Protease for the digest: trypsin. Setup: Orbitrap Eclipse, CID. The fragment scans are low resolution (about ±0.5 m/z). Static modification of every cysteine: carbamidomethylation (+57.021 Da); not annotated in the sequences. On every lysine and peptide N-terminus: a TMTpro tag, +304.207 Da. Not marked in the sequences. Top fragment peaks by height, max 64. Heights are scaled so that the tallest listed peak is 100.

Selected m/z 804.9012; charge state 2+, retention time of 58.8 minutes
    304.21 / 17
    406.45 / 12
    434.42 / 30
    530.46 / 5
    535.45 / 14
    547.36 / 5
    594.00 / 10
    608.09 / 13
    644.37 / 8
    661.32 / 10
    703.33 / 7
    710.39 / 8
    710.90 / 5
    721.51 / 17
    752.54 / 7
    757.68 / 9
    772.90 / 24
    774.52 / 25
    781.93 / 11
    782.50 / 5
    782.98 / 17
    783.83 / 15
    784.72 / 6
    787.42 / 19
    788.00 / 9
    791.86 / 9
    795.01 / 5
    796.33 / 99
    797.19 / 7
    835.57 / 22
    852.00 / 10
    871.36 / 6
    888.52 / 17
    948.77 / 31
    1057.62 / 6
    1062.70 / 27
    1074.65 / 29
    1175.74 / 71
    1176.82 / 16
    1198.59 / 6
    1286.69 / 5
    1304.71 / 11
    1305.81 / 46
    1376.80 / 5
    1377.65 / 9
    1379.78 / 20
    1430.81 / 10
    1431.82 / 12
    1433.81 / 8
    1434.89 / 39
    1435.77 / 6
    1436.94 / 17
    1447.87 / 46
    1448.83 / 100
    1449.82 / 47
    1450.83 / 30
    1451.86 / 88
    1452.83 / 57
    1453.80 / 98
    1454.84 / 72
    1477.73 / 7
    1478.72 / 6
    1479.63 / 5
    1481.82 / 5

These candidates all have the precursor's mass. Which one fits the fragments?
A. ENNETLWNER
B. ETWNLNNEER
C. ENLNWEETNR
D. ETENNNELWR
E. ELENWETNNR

Selected: B, ETWNLNNEER.

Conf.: 99%
Interpreted peaks: 304.21 = y2; 406.45 = a1; 434.42 = b1; 530.46 = y4-NH3; 535.45 = b2; 547.36 = y4; 644.37 = y5-NH3; 661.32 = y5; 721.51 = b3; 774.52 = y6; 796.33 = parent-H2O^2; 835.57 = b4; 888.52 = y7; 948.77 = b5; 1057.62 = y8-NH3; 1062.70 = b6; 1074.65 = y8; 1175.74 = y9; 1305.81 = b8; 1434.89 = b9; 1435.77 = b9 M+1